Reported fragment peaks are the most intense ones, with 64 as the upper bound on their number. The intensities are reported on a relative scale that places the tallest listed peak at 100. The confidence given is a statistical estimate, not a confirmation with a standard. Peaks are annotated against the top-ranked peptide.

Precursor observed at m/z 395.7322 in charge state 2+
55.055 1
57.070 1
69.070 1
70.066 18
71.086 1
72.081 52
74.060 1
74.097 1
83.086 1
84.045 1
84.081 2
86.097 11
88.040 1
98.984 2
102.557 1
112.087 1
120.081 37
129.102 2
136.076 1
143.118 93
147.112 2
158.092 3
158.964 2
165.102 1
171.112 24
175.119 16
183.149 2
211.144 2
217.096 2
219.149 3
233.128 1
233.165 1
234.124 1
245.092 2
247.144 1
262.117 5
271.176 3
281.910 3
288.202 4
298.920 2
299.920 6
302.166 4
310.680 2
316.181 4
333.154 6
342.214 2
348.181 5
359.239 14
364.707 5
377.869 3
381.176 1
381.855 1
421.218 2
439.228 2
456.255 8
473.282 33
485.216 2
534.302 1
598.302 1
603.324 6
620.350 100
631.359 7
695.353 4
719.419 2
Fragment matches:
72.081 → V immonium
86.097 → L/I immonium
112.087 → R-NH3 immonium
120.081 → F immonium
143.118 → a2+
158.092 → y1-NH3+
171.112 → b2+
175.119 → y1+
219.149 → internal VF-CO
234.124 → internal FN-CO
247.144 → internal VF
262.117 → internal FN
271.176 → y2-NH3+
288.202 → y2+
302.166 → y5-NH3++
310.680 → y5++
333.154 → internal FNA
342.214 → y3-NH3+
359.239 → y3+
456.255 → y4-NH3+
473.282 → y4+
603.324 → y5-NH3+
620.350 → y5+
719.419 → y6+
Proposed peptide: AVFNALR 99%
Precursor error: +0.2 ppm; Matched intensity: 81%; Source protein: Small ribosomal subunit protein uS5 (rps5p, A0A060HQ02); Organism: Nitrososphaera viennensis; Measured neutral mass: 789.450 Da; Order taken from the database: none

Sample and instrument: The sample derives from Nitrososphaera viennensis EN76. Recorded for this sample: strain: EN76; material: membrane fraction; medium: freshwater medium with ammonium chloride and pyruvate; setting: continuous bioreactor culture; extract: n-dodecyl-beta-D-maltoside solubilised membrane proteins, gel bands. Proteolysis was carried out with trypsin. Mass spectrometer used: Q Exactive HF. Multiply charged fragments may be listed at their singly charged m/z, since the data were charge-deconvoluted.